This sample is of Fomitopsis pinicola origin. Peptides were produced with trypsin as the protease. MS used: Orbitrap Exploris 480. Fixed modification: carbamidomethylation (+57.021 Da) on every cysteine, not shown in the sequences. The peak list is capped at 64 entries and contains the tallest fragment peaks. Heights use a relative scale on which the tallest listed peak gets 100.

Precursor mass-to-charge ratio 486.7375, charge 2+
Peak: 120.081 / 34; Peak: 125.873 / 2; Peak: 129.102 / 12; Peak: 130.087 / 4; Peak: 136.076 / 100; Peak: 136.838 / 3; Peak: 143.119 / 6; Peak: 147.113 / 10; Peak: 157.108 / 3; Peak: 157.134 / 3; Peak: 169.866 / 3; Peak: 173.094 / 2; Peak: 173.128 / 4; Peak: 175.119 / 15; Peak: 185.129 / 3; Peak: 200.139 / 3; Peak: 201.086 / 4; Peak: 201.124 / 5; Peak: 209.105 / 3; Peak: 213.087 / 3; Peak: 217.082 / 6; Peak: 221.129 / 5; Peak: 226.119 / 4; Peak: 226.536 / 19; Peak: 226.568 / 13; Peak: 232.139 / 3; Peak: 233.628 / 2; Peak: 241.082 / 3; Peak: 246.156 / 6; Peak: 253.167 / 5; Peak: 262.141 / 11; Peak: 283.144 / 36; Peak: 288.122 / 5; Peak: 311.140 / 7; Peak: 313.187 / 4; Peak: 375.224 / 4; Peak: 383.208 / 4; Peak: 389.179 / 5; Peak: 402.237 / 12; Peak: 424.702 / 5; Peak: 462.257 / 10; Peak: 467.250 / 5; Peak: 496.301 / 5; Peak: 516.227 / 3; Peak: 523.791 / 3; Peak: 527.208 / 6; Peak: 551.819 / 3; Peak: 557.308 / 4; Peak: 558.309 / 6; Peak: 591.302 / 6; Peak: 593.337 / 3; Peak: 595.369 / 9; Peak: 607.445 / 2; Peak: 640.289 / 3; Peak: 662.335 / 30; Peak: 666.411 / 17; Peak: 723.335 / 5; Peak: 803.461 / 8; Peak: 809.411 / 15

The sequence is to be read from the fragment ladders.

With a charge of 2+, the precursor at m/z 486.7375 amounts to 971.460 Da as a neutral molecule.

The y ions, taken from the C-terminus, build up from water plus a proton (19.018):
y1 147.113: +128.095 = K
y2 262.141: +115.028 = D
y3 375.224: +113.083 = L/I
y4 462.257: +87.033 = S
y5 591.302: +129.045 = E
y6 662.335: +71.033 = A
y7 809.411: +147.076 = F
From the last y ion to the intact peptide (MH+): 163.06 = Y

Result: YFAESLDK, 971.460 Da (calculated). Telling L from I takes more than these masses.

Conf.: 0.99
Fragment ions:
Imm-F: 120.081
y1-18: 129.102
y1-17: 130.087
Imm-Y: 136.076
y1: 147.113
int AE-28: 173.094
int SL-28: 173.128
int AE: 201.086
int SL: 201.124
int ES: 217.082
y2: 262.141
a2: 283.144
int AES: 288.122
b2: 311.140
y3: 375.224
y4: 462.257
y5: 591.302
y6: 662.335
y7: 809.411
Probable second peptide in the scan: QETDAIHAVLAHR (3+), giving y1 175.119, y4 496.301, y5 595.369, y6 666.411, y7 803.461